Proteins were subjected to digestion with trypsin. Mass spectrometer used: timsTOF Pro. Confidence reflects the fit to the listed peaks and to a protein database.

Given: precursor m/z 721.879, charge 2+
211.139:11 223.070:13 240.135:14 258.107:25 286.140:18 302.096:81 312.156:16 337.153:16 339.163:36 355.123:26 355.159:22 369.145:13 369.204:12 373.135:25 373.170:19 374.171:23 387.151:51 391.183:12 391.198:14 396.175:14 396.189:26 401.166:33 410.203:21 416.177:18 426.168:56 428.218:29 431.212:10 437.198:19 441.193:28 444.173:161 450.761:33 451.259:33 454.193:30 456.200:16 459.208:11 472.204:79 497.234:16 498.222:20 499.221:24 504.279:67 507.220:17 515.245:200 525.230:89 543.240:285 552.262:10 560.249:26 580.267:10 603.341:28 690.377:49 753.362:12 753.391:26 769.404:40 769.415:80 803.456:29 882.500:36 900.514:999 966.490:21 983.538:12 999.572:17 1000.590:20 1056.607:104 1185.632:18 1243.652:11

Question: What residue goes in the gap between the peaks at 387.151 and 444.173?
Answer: The separation is 57.022, consistent with glycine (G) at residue mass 57.021.

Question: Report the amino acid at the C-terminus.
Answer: Residue: arginine (R).

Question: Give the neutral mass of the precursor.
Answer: A neutral mass of 1441.743 Da follows from (m/z − 1.00728) × 2.

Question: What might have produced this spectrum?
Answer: AADEGVPISVITDR, 99%

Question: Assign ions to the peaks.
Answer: 258.11 (b3) | 286.14 (internal-EGV) | 302.10 (internal-DEG) | 369.15 (b4-H2O) | 373.14 (internal-ADEG) | 374.17 (y3-NH3) | 387.15 (b4) | 391.20 (y3) | 401.17 (internal-DEGV) | 416.18 (a5) | 426.17 (b5-H2O) | 444.17 (b5) | 450.76 (y8^2) | 451.26 (y8^2 iso1) | 504.28 (y4) | 515.25 (a6) | 525.23 (b6-H2O) | 543.24 (b6) | 603.34 (y5) | 690.38 (y6) | 753.39 (b8) | 803.46 (y7) | 882.50 (y8-H2O) | 900.51 (y8) | 999.57 (y9) | 1056.61 (y10) | 1185.63 (y11)

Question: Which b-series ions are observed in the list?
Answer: b3, b4, b5, b6 and b8.

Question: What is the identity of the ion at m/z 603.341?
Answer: Identity of m/z 603.341: y5 - the last 5 residues (VITDR), charge 1+.

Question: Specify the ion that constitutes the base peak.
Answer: At m/z 900.514: y8, corresponding to the last 8 residues (PISVITDR), charge 1+.